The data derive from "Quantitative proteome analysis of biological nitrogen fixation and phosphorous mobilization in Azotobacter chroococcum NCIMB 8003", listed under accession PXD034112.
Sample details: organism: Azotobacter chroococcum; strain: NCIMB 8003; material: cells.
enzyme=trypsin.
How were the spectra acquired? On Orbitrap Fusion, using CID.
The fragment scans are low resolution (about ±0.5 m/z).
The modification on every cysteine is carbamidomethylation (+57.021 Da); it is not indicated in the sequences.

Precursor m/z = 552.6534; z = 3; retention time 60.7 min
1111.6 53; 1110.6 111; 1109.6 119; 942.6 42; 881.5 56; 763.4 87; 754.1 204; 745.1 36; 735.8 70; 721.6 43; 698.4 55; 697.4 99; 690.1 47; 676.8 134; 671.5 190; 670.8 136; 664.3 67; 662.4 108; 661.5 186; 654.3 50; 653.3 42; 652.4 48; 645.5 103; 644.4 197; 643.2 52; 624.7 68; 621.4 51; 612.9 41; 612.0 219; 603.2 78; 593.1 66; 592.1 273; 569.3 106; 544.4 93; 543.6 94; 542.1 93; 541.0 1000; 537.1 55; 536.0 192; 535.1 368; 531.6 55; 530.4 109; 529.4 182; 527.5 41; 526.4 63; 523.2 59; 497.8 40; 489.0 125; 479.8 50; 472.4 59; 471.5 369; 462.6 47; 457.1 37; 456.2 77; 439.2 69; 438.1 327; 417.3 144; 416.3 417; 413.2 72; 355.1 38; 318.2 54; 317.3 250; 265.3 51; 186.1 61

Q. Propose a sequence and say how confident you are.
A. EGEGTLKPSLDLVGKI - very strong

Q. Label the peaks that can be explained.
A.
y5++ 265.3
y3+ 317.3
b4-H2O+ 355.1
y4+ 416.3
y4+ isotope 417.3
b5-H2O+ 456.2
y9++ 471.5
y5+ 529.4
y10++ 535.1
b6-H2O+ 569.3
y11++ 592.1
b12-H2O++ 612.0
y6+ 644.4
y6+ isotope 645.5
b13-H2O++ 661.5
b13++ or y13++ 670.8
b7-H2O+ 697.4
b15-H2O++ 754.1
b15++ 763.4
b9-H2O+ 881.5
b11-H2O+ 1109.6

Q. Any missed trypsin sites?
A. 1 (after K15).